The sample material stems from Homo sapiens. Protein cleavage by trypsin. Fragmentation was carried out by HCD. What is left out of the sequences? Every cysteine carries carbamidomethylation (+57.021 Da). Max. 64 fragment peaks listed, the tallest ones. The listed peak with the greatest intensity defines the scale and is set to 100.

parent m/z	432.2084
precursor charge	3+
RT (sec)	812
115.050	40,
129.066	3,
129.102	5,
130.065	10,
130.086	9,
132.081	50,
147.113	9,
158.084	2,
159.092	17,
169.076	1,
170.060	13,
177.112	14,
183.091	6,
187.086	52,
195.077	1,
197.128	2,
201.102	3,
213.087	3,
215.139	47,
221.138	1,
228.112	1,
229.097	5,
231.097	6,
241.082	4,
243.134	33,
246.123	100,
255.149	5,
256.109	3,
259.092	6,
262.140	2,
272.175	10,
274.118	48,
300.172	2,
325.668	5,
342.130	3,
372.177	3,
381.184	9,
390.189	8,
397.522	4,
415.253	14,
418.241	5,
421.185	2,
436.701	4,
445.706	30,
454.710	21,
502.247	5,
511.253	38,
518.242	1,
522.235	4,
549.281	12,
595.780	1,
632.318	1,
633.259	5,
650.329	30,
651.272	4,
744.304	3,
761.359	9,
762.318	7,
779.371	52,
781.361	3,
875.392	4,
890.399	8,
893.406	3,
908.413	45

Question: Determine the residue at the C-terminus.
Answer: K = lysine.

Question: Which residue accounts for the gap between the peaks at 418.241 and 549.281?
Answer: Subtraction gives 131.040, which matches the residue mass of methionine (M) (131.040).

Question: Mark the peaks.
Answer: y1 +K 147.113, y2 +D 262.140, y3 +R 418.241, y4 +M 549.281, y5 +T 650.329, y5++ 325.668, y6 +E 779.371, y6++ 390.189, y7 +E 908.413, y7++ 454.710, y8++ +I 511.253, b2 +SW 274.118, y1-H2O 129.102, y1-NH3 130.086, y5-H2O 632.318, y6-H2O 761.359, y6-H2O++ 381.184, y7-H2O 890.399, y7-H2O++ 445.706, y8-H2O++ 502.247, y9-NH3++ 595.780, b2-H2O 256.109, a2 246.123, int ET-H2O 213.087, int IE-CO 215.139, int ET 231.097, int EE-H2O 241.082, int IE 243.134, int EE 259.092, int WI-CO 272.175, int WI 300.172, int IEE 372.177, int ETMR 518.242, imm(W) 159.092

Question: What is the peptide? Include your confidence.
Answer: SWIEETMRDK (99%)

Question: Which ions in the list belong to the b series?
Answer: b2.

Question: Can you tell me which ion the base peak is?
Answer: Ion a2 is the peak at m/z 246.123: the first 2 residues (SW), charge 1+, minus CO.